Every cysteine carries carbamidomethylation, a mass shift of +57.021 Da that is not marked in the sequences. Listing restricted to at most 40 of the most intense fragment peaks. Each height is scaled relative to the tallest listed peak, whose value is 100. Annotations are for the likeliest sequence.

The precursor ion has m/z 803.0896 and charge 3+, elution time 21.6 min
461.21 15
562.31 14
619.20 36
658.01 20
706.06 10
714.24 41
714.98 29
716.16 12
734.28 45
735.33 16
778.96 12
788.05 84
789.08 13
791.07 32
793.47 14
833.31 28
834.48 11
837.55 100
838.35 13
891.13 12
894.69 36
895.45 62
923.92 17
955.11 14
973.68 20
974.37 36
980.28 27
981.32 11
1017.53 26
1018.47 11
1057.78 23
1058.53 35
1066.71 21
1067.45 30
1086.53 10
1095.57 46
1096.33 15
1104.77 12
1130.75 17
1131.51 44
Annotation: 837.55 -> b15++ | 788.05 -> b14++ | 895.45 -> b16++ | 1095.57 -> b21++ | 734.28 -> y8+ | 1131.51 -> b22++ | 714.24 -> b13++ | 974.37 -> b18++ | 619.20 -> y7+ | 1067.45 -> b20++ | 833.31 -> y9+ | 980.28 -> y10+ | 1017.53 -> b19++ | 658.01 -> b12++ | 923.92 -> b17++ | 735.33 -> y8+ 13C | 461.21 -> y5+ | 955.11 -> y18++ | 562.31 -> y6+ | 778.96 -> b14-H2O++ | 834.48 -> y9+ 13C | 981.32 -> y10+ 13C | 1086.53 -> b21-H2O++
Rank 1: TVNALEPFQKGEIFVDGTSVGAK (confidence 0.99)
Formula: C108H171N27O35 | Monoisotopic mass: 2406.2431 Da | Intensity explained: 70% | Cleavages seen: 12 of 22 | From protein: Amino acid ABC transporter ATP-binding protein (glnQ_3, A0A2P4RHN5) | Order not shown by the fragments: T1-L5, E6-E12

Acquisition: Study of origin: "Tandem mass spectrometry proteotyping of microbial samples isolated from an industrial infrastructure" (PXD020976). Cleaved with trypsin. Mass spectrometer: LTQ Orbitrap. Fragments were measured at unit resolution, so match them within 0.5 m/z.